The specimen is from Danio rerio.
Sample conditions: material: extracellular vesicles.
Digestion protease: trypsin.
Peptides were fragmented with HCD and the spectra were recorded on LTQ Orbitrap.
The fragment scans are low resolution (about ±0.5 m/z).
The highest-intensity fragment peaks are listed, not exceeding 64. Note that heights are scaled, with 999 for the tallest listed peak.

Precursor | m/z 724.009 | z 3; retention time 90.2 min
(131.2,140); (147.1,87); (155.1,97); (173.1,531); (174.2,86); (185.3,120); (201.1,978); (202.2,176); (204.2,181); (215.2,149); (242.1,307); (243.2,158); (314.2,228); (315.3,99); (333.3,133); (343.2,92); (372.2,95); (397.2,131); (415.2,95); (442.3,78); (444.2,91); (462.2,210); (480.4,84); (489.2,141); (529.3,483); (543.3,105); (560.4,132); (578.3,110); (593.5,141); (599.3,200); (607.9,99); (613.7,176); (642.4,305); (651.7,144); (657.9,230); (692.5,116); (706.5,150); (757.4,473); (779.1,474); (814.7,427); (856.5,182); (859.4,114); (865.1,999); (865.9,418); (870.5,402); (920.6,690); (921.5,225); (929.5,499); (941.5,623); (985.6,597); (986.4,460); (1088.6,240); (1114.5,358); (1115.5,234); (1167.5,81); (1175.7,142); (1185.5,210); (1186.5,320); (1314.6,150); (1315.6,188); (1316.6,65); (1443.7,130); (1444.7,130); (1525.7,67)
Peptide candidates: {"AEIQTALEEAEGSLEHEEGK": 0.99}
Chemical formula: C90H144N24O38
Calculated monoisotopic mass: 2169.0073 Da
Matched intensity: 42%
Observed mass: 2169.005 Da
Peak annotations: y1 (147.1); a2 (173.1); b2 (201.1); y2 (204.2); b3 (314.2); y3 (333.3); y10^3 (372.2); b4 (442.3); y4-18 (444.2); y4 (462.2); b5 (543.3); b11^2 or y11^2 (593.5); y5 (599.3); y12^2 (657.9); y14^2 (779.1); y15^2 (814.7); b8 (856.5); y16^2 (865.1); y10 (1114.5); y10 iso1 (1115.5); y11-18 or b11-18 (1167.5); y11 or b11 (1185.5); y12 (1314.6); y13 (1443.7); y13 iso1 (1444.7)